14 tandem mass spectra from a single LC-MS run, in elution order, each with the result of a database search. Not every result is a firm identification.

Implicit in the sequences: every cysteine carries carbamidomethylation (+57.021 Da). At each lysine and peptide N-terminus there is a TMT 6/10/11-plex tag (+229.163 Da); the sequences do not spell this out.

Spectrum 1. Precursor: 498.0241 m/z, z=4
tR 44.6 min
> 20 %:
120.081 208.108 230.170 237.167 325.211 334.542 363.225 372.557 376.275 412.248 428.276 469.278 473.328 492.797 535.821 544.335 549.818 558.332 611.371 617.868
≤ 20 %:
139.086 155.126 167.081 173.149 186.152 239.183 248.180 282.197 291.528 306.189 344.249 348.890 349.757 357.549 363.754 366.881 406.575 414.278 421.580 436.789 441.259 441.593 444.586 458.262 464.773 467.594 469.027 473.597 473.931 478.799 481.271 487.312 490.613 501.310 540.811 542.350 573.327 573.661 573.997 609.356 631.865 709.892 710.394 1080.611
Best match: RKEENFSS(+79.97)PK (confidence 0.85); alternatively RKEENFS(+79.97)SPK (confidence 0.15)
Localization is not certain.
Ion assignments under the best match:
  376.275 y1 +K
  473.328 y2 +P
  237.167 y2++
  436.789 b3++ +RKE
  291.528 b3+++
  501.310 b4++ +E
  334.542 b4+++
  558.332 b5++ +N
  372.557 b5+++
  631.865 b6++ +F
  421.580 b6+++
  542.350 y3-H3PO4
  363.754 b2-NH3++
  428.276 b3-NH3++
  492.797 b4-NH3++
  549.818 b5-NH3++
  709.892 b8-H3PO4++
  120.081 immonium F
  230.170 cleaved tag
  710.394 b8-H3PO4++ M+1

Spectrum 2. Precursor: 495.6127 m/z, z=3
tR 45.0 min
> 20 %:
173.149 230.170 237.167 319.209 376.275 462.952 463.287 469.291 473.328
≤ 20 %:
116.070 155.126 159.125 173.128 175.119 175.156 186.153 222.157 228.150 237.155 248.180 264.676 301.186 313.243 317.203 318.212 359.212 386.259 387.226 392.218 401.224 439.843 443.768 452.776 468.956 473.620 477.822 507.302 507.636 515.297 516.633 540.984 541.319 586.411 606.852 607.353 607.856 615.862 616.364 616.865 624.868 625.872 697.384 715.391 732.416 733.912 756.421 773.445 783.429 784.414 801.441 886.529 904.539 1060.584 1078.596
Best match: SRTTGS(+79.97)LPK (confidence 0.85); alternatively SRTT(+79.97)GSLPK (confidence 0.05); alternatively SRT(+79.97)TGSLPK (confidence 0.05)
Localization is not certain.
Ion assignments under the best match:
  376.275 y1 +K
  473.328 y2 +P
  237.167 y2++
  586.411 y3 +L
  317.203 b1 +S
  237.155 b2++ +R
  732.416 b5 +TTG
  228.150 b2-H2O++
  715.391 b5-NH3
  801.441 b6-H3PO4
  401.224 b6-H3PO4++
  462.952 parent-H3PO4+++
  230.170 cleaved tag
  463.287 parent-H3PO4+++ M+1

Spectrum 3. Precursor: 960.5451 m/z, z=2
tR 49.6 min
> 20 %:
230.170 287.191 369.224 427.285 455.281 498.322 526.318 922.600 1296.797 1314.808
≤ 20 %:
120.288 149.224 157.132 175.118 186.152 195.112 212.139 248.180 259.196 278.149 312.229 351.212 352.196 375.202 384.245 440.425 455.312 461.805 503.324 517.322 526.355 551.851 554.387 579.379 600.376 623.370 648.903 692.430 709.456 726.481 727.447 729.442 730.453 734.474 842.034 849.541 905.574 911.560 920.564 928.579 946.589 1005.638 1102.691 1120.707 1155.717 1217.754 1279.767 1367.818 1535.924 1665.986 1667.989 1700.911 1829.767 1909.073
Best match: GPAAPPPT(+79.97)PVKPPR (confidence 0.99)
Ion assignments:
  175.118 y1 +R
  369.224 y3 +PP
  726.481 y4 +K
  922.600 y6 +PV
  287.191 b1 +G
  384.245 b2 +P
  455.281 b3 +A
  526.318 b4 +A
  623.370 b5 +P
  351.212 y3-H2O
  352.196 y3-NH3
  709.456 y4-NH3
  905.574 y6-NH3
  1005.638 y7-H3PO4
  503.324 y7-H3PO4++
  1102.691 y8-H3PO4
  551.851 y8-H3PO4++
  600.376 y9-H3PO4++
  1296.797 y10-H3PO4
  648.903 y10-H3PO4++
  1535.924 y13-H3PO4
  727.447 b11-H3PO4++
  259.196 a1
  427.285 a3
  498.322 a4
  911.560 parent-H3PO4++
  195.112 internal-PP
  554.387 internal-PVK
  230.170 cleaved tag

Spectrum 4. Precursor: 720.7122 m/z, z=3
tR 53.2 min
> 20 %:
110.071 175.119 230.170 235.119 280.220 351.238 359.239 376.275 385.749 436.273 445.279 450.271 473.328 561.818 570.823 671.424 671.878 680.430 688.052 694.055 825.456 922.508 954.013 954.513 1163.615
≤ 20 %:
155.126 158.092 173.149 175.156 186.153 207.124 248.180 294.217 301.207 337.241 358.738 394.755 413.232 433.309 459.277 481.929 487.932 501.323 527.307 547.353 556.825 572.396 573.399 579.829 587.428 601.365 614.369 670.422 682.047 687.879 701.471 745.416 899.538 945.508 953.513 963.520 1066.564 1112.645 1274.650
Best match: KNS(+79.97)EPGSPHSLEALR (confidence 0.99)
Ion assignments:
  175.119 y1 +R
  359.239 y3 +AL
  601.365 y5 +LE
  825.456 y7 +HS
  413.232 y7++
  922.508 y8 +P
  1066.564 y10 +GS
  1163.615 y11 +P
  587.428 b1 +K
  294.217 b1++
  701.471 b2 +N
  351.238 b2++
  158.092 y1-NH3
  1274.650 y12-H2O
  385.749 b3-H3PO4++
  899.538 b4-H3PO4
  450.271 b4-H3PO4++
  527.307 b6-H3PO4++
  570.823 b7-H3PO4++
  687.879 b9-H3PO4++
  688.052 parent-H3PO4+++
  207.124 internal-PH-CO
  235.119 internal-PH
  110.071 immonium H
  230.170 cleaved tag

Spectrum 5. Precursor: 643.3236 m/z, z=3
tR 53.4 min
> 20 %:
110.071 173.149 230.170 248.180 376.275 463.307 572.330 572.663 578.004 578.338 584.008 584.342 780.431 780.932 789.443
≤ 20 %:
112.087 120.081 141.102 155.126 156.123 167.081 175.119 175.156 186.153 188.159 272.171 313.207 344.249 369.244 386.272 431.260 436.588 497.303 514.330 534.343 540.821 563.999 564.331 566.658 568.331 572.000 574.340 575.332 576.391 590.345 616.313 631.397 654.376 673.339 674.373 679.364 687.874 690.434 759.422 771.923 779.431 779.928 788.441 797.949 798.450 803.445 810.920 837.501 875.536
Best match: RQS(+79.97)S(+79.97)SRFNLSK (confidence 0.70); alternatively RQS(+79.97)SS(+79.97)RFNLSK (confidence 0.25)
Localization is not certain.
Ion assignments under the best match:
  376.275 y1 +K
  463.307 y2 +S
  576.391 y3 +L
  690.434 y4 +N
  837.501 y5 +F
  497.303 y6++ +R
  540.821 y7++ +S
  386.272 b1 +R
  514.330 b2 +Q
  575.332 y8-H3PO4++
  112.087 immonium R-NH3
  120.081 immonium F
  230.170 cleaved tag

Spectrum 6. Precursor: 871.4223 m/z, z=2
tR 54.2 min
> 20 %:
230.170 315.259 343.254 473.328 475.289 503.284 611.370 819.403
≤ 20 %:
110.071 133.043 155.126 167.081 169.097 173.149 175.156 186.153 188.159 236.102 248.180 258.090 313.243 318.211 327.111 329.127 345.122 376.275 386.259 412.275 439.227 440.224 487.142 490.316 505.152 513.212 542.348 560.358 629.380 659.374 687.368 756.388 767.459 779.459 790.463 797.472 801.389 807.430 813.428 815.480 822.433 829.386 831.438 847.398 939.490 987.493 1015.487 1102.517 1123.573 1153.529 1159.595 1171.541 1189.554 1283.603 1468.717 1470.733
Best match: LCPSCPASS(+79.97)PK (confidence 0.95)
Ion assignments:
  376.275 y1 +K
  473.328 y2 +P
  343.254 b1 +L
  503.284 b2 +C
  687.368 b4 +PS
  847.398 b5 +C
  1015.487 b7 +PA
  1102.517 b8 +S
  542.348 y3-H3PO4
  629.380 y4-H3PO4
  797.472 y6-H3PO4
  829.386 b5-H2O
  1171.541 b9-H3PO4
  315.259 a1
  475.289 a2
  659.374 a4
  819.403 a5
  987.493 a7
  822.433 parent-H3PO4++
  169.097 internal-PA
  258.090 internal-CP
  327.111 internal-CPS-H2O
  329.127 internal-CPA
  345.122 internal-CPS
  505.152 internal-CPSC
  513.212 internal-PSCPA
  133.043 immonium C(cam)
  230.170 cleaved tag

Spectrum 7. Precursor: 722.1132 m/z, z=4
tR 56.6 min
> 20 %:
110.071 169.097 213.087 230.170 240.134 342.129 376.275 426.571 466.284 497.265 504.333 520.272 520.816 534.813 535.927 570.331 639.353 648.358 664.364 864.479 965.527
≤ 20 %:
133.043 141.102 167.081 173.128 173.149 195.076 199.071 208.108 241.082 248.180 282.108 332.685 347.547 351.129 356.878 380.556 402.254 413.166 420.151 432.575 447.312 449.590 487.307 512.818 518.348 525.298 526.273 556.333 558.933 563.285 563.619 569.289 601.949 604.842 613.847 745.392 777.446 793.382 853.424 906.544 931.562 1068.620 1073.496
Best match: KSEAGHASS(+79.97)PDSEVTSLCQK (confidence 0.80); alternatively KSEAGHAS(+79.97)SPDSEVTSLCQK (confidence 0.15)
Localization is not certain.
Ion assignments under the best match:
  376.275 y1 +K
  504.333 y2 +Q
  664.364 y3 +C
  332.685 y3++
  777.446 y4 +L
  864.479 y5 +S
  965.527 y6 +T
  402.254 b3++ +KSE
  931.562 b5 +AG
  466.284 b5++
  1068.620 b6 +H
  534.813 b6++
  356.878 b6+++
  570.331 b7++ +A
  380.556 b7+++
  613.847 b8++ +S
  535.927 b11+++ +S(+79.97)PD
  487.307 y2-NH3
  604.842 b8-H2O++
  648.358 b9-H3PO4++
  213.087 internal-PD
  110.071 immonium H
  133.043 immonium C(cam)
  230.170 cleaved tag

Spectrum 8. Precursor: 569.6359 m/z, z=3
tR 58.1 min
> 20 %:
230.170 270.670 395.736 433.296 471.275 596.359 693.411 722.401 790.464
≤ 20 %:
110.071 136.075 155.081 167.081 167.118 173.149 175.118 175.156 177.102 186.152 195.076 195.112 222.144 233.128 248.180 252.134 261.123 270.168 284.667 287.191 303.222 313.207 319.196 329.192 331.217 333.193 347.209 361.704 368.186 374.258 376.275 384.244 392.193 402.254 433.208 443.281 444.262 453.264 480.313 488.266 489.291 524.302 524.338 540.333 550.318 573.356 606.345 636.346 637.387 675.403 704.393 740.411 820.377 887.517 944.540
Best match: TAS(+79.97)PPGPPPYGK (confidence 0.99)
Ion assignments:
  376.275 y1 +K
  433.296 y2 +G
  596.359 y3 +Y
  693.411 y4 +P
  347.209 y4++
  790.464 y5 +P
  395.736 y5++
  887.517 y6 +P
  444.262 y6++
  944.540 y7 +G
  331.217 b1 +T
  402.254 b2 +A
  820.377 b6
  675.403 y4-H2O
  384.244 b2-H2O
  471.275 b3-H3PO4
  722.401 b6-H3PO4
  303.222 a1
  374.258 a2
  155.081 internal-PG
  167.118 internal-PP-CO
  195.112 internal-PP
  233.128 internal-PY-CO
  252.134 internal-PPG
  261.123 internal-PY
  136.075 immonium Y
  230.170 cleaved tag

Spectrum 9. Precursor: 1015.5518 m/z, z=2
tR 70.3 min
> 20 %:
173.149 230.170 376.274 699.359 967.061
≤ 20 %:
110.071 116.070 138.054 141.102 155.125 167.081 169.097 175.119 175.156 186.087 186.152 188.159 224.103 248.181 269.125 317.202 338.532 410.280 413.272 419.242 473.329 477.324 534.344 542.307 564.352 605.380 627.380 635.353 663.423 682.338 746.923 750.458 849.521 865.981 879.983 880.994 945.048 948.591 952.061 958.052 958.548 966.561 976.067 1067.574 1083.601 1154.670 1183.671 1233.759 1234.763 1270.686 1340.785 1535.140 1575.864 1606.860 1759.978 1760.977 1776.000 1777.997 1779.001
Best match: S(+79.97)REDLTAVVSVSTK (confidence 0.95); alternatively SREDLT(+79.97)AVVSVSTK (confidence 0.05)
Localization is not certain.
Ion assignments under the best match:
  376.274 y1 +K
  477.324 y2 +T
  564.352 y3 +S
  663.423 y4 +V
  750.458 y5 +S
  849.521 y6 +V
  948.591 y7 +V
  1233.759 y10 +LTA
  699.359 b4-H3PO4
  1083.601 b8-H3PO4
  542.307 b8-H3PO4++
  635.353 b10-H3PO4++
  966.561 parent-H3PO4++
  230.170 cleaved tag
  1234.763 y10 M+1

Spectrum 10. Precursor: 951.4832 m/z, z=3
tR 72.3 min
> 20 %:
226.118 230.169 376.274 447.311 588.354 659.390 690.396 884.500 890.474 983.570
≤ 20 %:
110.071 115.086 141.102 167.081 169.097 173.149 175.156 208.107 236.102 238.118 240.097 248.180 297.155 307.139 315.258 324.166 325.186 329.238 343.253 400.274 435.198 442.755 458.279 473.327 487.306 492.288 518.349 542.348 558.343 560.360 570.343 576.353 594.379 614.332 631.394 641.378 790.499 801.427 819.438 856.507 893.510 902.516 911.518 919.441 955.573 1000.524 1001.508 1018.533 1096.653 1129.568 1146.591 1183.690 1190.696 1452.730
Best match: LGSTAPQVLSTSS(+79.97)PAQQAENEAK (confidence 0.70); alternatively LGSTAPQVLSTS(+79.97)SPAQQAENEAK (confidence 0.15); alternatively LGSTAPQVLST(+79.97)SSPAQQAENEAK (confidence 0.10)
Localization is not certain.
Ion assignments under the best match:
  376.274 y1 +K
  447.311 y2 +A
  576.353 y3 +E
  690.396 y4 +N
  819.438 y5 +E
  890.474 y6 +A
  1018.533 y7 +Q
  1146.591 y8 +Q
  343.253 b1 +L
  400.274 b2 +G
  487.306 b3 +S
  588.354 b4 +T
  659.390 b5 +A
  884.500 b7 +PQ
  983.570 b8 +V
  1096.653 b9 +L
  1183.690 b10 +S
  558.343 y3-H2O
  801.427 y5-H2O
  1000.524 y7-H2O
  1001.508 y7-NH3
  1129.568 y8-NH3
  570.343 b4-H2O
  641.378 b5-H2O
  315.258 a1
  560.360 a4
  631.394 a5
  856.507 a7
  955.573 a8
  141.102 internal-AP-CO
  169.097 internal-AP
  226.118 internal-PQ
  297.155 internal-APQ
  325.186 internal-PQV
  230.169 cleaved tag

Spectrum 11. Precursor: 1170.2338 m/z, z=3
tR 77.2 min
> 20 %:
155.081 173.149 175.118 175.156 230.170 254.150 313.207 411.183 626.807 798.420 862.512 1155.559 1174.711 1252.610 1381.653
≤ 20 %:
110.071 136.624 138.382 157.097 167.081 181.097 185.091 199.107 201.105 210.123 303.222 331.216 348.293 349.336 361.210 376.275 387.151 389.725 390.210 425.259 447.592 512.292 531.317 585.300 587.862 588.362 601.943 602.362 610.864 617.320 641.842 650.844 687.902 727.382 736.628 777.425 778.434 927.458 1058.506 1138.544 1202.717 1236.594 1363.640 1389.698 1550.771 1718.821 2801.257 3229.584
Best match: T(+79.97)PPRDLPTIPGVTSPSSDEPPMEASQSHLR (confidence 0.90)
Ion assignments:
  175.118 y1 +R
  425.259 y3 +HL
  512.292 y4 +S
  727.382 y6 +SQ
  798.420 y7 +A
  927.458 y8 +E
  1058.506 y9 +M
  1155.559 y10 +P
  1252.610 y11 +P
  626.807 y11++
  1381.653 y12 +E
  411.183 b1 +T(+79.97)
  650.844 b9++
  777.425 b12++ +PGV
  1363.640 y12-H2O
  778.434 b5-H3PO4
  389.725 b5-H3PO4++
  585.300 b8-H2O++
  1202.717 b9-H3PO4
  641.842 b9-H2O++
  155.081 internal-PG
  157.097 internal-GV
  167.081 internal-SP-H2O
  181.097 internal-PT-H2O
  185.091 internal-SP
  199.107 internal-PT
  254.150 internal-PGV
  387.151 internal-PSSD
  110.071 immonium H
  230.170 cleaved tag

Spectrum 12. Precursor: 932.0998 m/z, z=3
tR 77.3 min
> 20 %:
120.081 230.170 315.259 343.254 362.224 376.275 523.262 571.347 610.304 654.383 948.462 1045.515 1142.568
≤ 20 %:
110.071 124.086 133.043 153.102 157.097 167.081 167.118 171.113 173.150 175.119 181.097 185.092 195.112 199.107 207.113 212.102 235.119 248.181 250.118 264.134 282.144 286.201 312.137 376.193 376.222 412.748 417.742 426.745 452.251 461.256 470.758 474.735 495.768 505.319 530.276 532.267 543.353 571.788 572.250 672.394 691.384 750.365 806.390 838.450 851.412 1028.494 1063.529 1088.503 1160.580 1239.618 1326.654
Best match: IPMT(+79.97)PTSSFVSPPPPTAS(+79.97)PHSNR (confidence 0.55); alternatively IPMTPT(+79.97)SSFVSPPPPTAS(+79.97)PHSNR (confidence 0.30); alternatively IPMTPTS(+79.97)SFVSPPPPTAS(+79.97)PHSNR (confidence 0.05)
Localization is not certain.
Ion assignments under the best match:
  175.119 y1 +R
  376.193 y3 +SN
  610.304 y5 +PH
  572.250 y10++
  343.254 b1 +I
  571.347 b3 +PM
  750.365 y7-H3PO4
  851.412 y8-H3PO4
  948.462 y9-H3PO4
  474.735 y9-H3PO4++
  1045.515 y10-H3PO4
  523.262 y10-H3PO4++
  1142.568 y11-H3PO4
  571.788 y11-H3PO4++
  1239.618 y12-H3PO4
  1326.654 y13-H3PO4
  654.383 b4-H3PO4
  315.259 a1
  543.353 a3
  157.097 internal-SP-CO
  167.081 internal-SP-H2O
  167.118 internal-PP-CO
  171.113 internal-PT-CO
  181.097 internal-PT-H2O
  185.092 internal-SP
  195.112 internal-PP
  199.107 internal-PT
  235.119 internal-PH
  264.134 internal-SPP-H2O
  282.144 internal-SPP
  110.071 immonium H
  120.081 immonium F
  230.170 cleaved tag

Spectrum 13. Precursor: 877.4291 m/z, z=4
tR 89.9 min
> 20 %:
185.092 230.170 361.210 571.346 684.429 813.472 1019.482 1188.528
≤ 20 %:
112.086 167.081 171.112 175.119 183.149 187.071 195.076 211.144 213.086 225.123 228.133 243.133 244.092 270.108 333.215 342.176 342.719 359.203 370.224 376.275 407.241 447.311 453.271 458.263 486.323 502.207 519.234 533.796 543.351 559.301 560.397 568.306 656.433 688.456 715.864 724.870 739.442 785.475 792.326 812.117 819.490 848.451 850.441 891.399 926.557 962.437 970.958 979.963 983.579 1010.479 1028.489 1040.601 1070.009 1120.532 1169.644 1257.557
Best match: MPLLELGGETTPPLSTERS(+79.97)PEAVGSECPSR (confidence 0.50); alternatively MPLLELGGETT(+79.97)PPLSTERSPEAVGSECPSR (confidence 0.25); alternatively MPLLELGGETTPPLS(+79.97)TERSPEAVGSECPSR (confidence 0.05); alternatively something unlisted (confidence 0.20)
Localization is not certain.
Ion assignments under the best match:
  175.119 y1 +R
  359.203 y3 +PS
  519.234 y4 +C
  792.326 y7 +GSE
  891.399 y8 +V
  962.437 y9 +A
  1188.528 y11 +PE
  361.210 b1 +M
  458.263 b2 +P
  571.346 b3 +L
  684.429 b4 +L
  813.472 b5 +E
  926.557 b6 +L
  983.579 b7 +G
  1040.601 b8 +G
  1169.644 b9 +E
  342.176 y3-NH3
  502.207 y4-NH3
  1257.557 y12-H3PO4
  970.958 y18-H3PO4++
  1019.482 y19-H3PO4++
  1070.009 y20-H3PO4++
  1120.532 y21-H3PO4++
  333.215 a1
  543.351 a3
  656.433 a4
  785.475 a5
  167.081 internal-PS-H2O
  171.112 internal-LG
  183.149 internal-PL-CO
  185.092 internal-PS
  187.071 internal-GE
  211.144 internal-PL
  225.123 internal-LE-H2O
  228.133 internal-LGG
  243.133 internal-LE
  244.092 internal-GGE
  453.271 internal-PLLE
  112.086 immonium R-NH3
  230.170 cleaved tag

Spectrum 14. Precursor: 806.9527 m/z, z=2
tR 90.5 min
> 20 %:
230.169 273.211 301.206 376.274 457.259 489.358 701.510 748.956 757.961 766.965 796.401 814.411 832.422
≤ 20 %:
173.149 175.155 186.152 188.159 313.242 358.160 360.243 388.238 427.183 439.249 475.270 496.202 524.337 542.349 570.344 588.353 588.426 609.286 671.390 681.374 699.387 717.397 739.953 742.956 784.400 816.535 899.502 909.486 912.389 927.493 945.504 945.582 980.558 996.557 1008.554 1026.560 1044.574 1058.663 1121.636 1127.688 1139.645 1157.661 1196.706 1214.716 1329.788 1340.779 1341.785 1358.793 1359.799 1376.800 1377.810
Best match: ASS(+79.97)LEDLVLK (confidence 0.99)
Ion assignments:
  376.274 y1 +K
  489.358 y2 +L
  588.426 y3 +V
  701.510 y4 +L
  816.535 y5 +D
  945.582 y6 +E
  1058.663 y7 +L
  301.206 b1 +A
  388.238 b2 +S
  912.389 b6
  1127.688 y8-H3PO4
  1214.716 y9-H3PO4
  457.259 b3-H3PO4
  570.344 b4-H3PO4
  699.387 b5-H3PO4
  814.411 b6-H3PO4
  927.493 b7-H3PO4
  1026.560 b8-H3PO4
  1139.645 b9-H3PO4
  273.211 a1
  360.243 a2
  757.961 parent-H3PO4++
  358.160 internal-LED
  230.169 cleaved tag

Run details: The sample was obtained from Homo sapiens. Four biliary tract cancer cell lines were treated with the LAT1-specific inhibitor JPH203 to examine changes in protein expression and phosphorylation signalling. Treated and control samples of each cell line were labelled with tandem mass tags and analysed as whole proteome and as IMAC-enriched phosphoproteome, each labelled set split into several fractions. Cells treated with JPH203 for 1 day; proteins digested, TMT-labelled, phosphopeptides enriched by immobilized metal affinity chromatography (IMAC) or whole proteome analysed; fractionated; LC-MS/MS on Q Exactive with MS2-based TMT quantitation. The proteins had been digested by trypsin. Tandem mass spectra were obtained on Q Exactive.